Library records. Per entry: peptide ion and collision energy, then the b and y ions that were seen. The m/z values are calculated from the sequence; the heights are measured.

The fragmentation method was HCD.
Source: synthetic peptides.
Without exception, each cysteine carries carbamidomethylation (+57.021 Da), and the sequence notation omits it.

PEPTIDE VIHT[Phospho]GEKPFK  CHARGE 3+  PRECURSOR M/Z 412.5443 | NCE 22
147.1128 40 y1
213.1598 120 b2
350.2187 30 b3
353.2001 30 y6^2
391.2340 80 y3
512.2366 999 y8^2
519.3289 10 y4
545.2601 30 b9^2
568.7786 360 y9^2
705.3930 30 y6
886.4070 20 y7

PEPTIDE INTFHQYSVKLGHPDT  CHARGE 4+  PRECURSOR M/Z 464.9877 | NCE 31
120.0655 180 y1
228.1343 130 b2
235.0925 80 y2
307.1583 10 b5^2
320.1585 20 y6^2
329.1819 30 b3
332.1452 999 y3
384.2060 120 y7^2
433.7402 30 y8^2
461.2335 180 y12^3
469.2041 40 y4
477.2562 40 y9^2
510.2563 160 y13^3
526.2256 110 y5
543.9388 250 y14^3
558.7878 50 y10^2
581.9531 430 y15^3
609.8170 30 b10^2
622.8171 120 y11^2
639.3097 280 y6
666.3589 20 b11^2
691.3466 350 y12^2
764.8808 170 y13^2
767.4046 160 y7
815.4046 30 y14^2
866.4730 30 y8
953.5051 50 y9
1116.5684 50 y10
1244.6270 20 y11

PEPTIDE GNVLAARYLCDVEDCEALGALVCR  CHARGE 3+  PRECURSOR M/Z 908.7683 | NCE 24
136.0737 50 imm Y
172.0717 40 b2
175.1190 80 y1
271.1401 70 b3
335.1496 210 y2
434.2180 220 y3
455.2613 40 b5
547.3021 250 y4
574.7812 30 y10^2
617.3058 90 b11^2
618.3392 230 y5
666.8401 60 b12^2
675.3607 999 y6
682.3995 60 b7
731.3614 50 b13^2
788.4447 320 y7
788.8749 80 b14^2
845.4628 120 b8
859.4818 230 y8
868.8902 40 b15^2
933.4114 100 b16^2
958.5469 210 b9
968.9301 280 b17^2
988.5244 130 y9
1025.4720 90 b18^2
1053.9828 100 b19^2
1089.5013 90 b20^2
1118.5775 70 b10
1135.5217 100 y19^2
1148.5551 110 y10
1171.0403 50 y20^2
1227.5824 90 y21^2
1233.6045 100 b11
1263.5820 120 y11
1275.5929 70 b23^2
1332.6729 130 b12
1392.6246 80 y12
1461.7155 70 b13
1576.7424 40 b14

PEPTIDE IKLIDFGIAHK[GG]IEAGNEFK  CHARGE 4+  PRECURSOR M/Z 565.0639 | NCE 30
147.1128 210 y1
242.1863 380 b2
292.1943 50 b5^2
294.1812 310 y2
355.2704 170 b3
365.7285 30 b6^2
394.2393 40 b7^2
423.2238 30 y3
453.2335 30 y11^3
468.3544 30 b4
488.6293 40 b12^3
490.9282 40 y12^3
537.2667 120 y4
555.3225 70 b14^3
558.9581 130 y14^3
575.2986 80 y9^2
583.3813 260 b5
594.2882 470 y5
597.3004 40 y15^3
612.3440 30 b16^3
634.9951 100 y16^3
643.8280 330 y10^2
655.3582 70 b17^3
665.3253 629 y6
672.6898 110 y17^3
675.8983 60 b11^2
679.3466 759 y11^2
715.3881 410 y18^3
735.8886 340 y12^2
764.3994 829 y13^2
787.4713 300 b7
794.3679 420 y7
796.9616 40 b13^2
837.9335 390 y14^2
895.4470 999 y15^2
900.5553 40 b8
907.4520 160 y8
951.9891 200 y16^2
1008.5311 40 y17^2
1149.5898 90 y9

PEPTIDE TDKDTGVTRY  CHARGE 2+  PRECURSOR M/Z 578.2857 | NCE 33
182.0812 133 y1
217.0819 92 b2
345.1768 112 b3
439.2299 82 y3
460.2038 184 b4
470.2484 489 y8^2
487.7487 143 b9^2
527.7618 255 y9^2
561.2515 133 b5
595.3198 306 y5
696.3675 652 y6
811.3945 999 y7
939.4894 214 y8

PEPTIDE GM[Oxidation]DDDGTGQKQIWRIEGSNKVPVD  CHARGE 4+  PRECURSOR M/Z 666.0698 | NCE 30
134.0448 60 y1
205.0641 200 b2
233.1132 60 y2
320.0911 50 b3
330.1660 999 y3
429.2344 60 y4
435.1180 10 b4
590.3283 30 y15^3
607.3304 10 y11^2
685.7042 10 y18^3
700.3701 60 y12^2
704.7114 140 y19^3
743.0537 90 y20^3
745.0150 20 b20^3
756.9121 40 y13^2
778.0377 20 b21^3
781.3960 90 y21^3
815.4258 20 y8
819.7383 370 y22^3
820.9414 40 y14^2
884.9888 20 y15^2
1052.9713 10 b19^2
1117.0188 20 b20^2

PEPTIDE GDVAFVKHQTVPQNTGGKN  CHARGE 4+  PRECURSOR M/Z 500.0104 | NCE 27
133.0608 80 y1
173.0557 150 b2
238.6268 70 y5^2
261.1557 120 y2
272.1241 400 b3
318.1772 160 y3
343.1612 170 b4
375.1987 999 y4
408.2039 50 y8^2
427.7296 50 b8^2
469.9175 30 b13^3
476.2463 390 y5
490.2296 90 b5
491.7589 270 b9^2
541.6144 90 b15^3
542.2827 140 b10^2
572.2913 140 y11^2
589.2980 80 b6
590.2892 340 y6
591.8170 569 b11^2
640.3433 180 b12^2
704.3726 430 b13^2
704.8682 310 y13^2
761.3940 200 b14^2
815.4006 40 y8
1182.6266 120 b11

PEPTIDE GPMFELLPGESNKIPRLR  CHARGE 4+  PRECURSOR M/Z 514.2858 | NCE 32
155.0815 150 b2
175.1190 30 y1
286.1220 40 b3
422.9141 999 y11^3
433.1904 20 b4
448.7931 10 y7^2
460.6088 30 y12^3
492.3091 80 y8^2
541.3569 20 y4
556.8304 40 y9^2
562.2330 50 b5
585.3411 200 y10^2
590.3405 10 y15^3
633.8675 889 y11^2
675.3171 80 b6
690.4095 50 y12^2
746.9515 40 y13^2
788.4011 10 b7
811.4728 30 y14^2

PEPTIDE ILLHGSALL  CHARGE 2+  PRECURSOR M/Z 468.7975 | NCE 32
132.1019 659 y1
227.1754 50 b2
245.1860 110 y2
477.3184 130 b4
534.3398 90 b5
597.3355 40 y6
621.3719 200 b6
692.4090 999 b7
710.4196 60 y7
805.4930 260 b8
823.5036 40 y8

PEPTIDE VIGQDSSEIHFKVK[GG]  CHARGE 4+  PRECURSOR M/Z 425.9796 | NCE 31
213.1598 529 b2
261.1557 140 y1
270.1812 120 b3
386.7269 639 y5^2
398.2398 170 b4
443.2689 350 y6^2
488.3191 380 y3
507.7902 480 y7^2
513.2667 270 b5
551.3062 999 y8^2
594.8222 350 y9^2
635.3875 669 y4
652.3357 280 y10^2
772.4464 599 y5
885.5305 160 y6

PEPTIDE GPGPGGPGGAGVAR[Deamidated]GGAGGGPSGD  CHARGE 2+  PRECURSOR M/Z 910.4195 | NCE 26
155.0815 20 b2
212.1030 30 b3
278.0983 30 y3
366.1772 140 b5
375.1510 939 y4
423.1987 160 b6
432.1725 589 y5
489.1940 300 y6
520.2514 10 b7
546.2155 869 y7
577.2729 70 b8
593.7760 40 y15^2
602.2969 30 b16^2
617.2526 210 y8
634.2944 70 b9
637.8154 30 b17^2
666.3262 20 b18^2
674.2740 230 y9
694.8369 30 b19^2
705.3315 220 b10
723.3477 90 b20^2
731.2955 999 y10
762.3529 70 b11
771.8740 20 b21^2
815.3900 30 b22^2
843.9008 20 b23^2
861.4213 529 b12
888.3806 170 y11
932.4584 430 b13
959.4177 320 y12
1058.4861 30 y13
1089.5436 380 b14
1115.5076 120 y14
1146.5651 90 b15
1186.5447 80 y15
1203.5865 90 b16
1243.5662 30 y16
1274.6237 320 b17
1331.6451 140 b18
1388.6665 170 b19
1397.6404 60 y18
1445.6880 210 b20
1454.6619 30 y19